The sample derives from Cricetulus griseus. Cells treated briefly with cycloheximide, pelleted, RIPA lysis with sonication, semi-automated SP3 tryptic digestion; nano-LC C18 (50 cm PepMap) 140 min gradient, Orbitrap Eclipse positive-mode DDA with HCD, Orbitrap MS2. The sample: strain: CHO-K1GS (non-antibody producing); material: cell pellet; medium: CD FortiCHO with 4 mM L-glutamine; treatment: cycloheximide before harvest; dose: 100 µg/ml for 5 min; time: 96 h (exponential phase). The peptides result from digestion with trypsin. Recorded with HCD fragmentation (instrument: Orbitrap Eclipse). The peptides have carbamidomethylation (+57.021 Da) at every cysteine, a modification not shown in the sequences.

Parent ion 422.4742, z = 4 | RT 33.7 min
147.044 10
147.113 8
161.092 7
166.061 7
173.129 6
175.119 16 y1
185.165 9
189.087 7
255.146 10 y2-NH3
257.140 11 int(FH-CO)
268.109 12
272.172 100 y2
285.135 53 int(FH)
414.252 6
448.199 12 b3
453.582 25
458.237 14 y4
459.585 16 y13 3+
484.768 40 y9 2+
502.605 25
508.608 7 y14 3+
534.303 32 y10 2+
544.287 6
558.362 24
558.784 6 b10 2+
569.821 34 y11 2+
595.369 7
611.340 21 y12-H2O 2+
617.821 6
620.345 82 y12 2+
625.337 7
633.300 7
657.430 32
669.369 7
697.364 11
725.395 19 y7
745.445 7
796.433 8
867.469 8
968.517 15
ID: YFHTAVSRPGLGEPR (prob. 99%)
PTMs: none; Theoretical neutral mass: 1685.8638 Da; Error: +2.3 ppm; Intensity explained: 64%; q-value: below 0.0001; Neutral mass: 1685.868 Da